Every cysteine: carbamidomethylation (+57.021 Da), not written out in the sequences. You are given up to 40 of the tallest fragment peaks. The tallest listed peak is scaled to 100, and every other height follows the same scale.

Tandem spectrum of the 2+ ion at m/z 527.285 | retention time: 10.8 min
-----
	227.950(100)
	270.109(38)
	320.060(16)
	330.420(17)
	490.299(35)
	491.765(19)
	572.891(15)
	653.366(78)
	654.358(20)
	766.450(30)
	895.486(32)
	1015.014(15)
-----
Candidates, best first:
#1 ASEIYSQKK [0.99]
Modifications: none
Calculated monoisotopic mass: 1052.5502 Da
Share of listed intensity explained: 56%
Backbone bonds with an ion: 5 of 8
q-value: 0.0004
Precursor neutral mass: 1052.555 Da
Stretches of unproven order: S6-K9
Interpreted peaks:
490.299 → y_4
653.366 → y_5
766.450 → y_6
895.486 → y_7
491.765 → y_8 2+
270.109 → b_3-H2O

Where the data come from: The study's record names Mus musculus and Heterocephalus glaber. Sample conditions: extract: in-gel tryptic digest. Enzyme: trypsin. Acquired on Orbitrap Exploris 480 with HCD.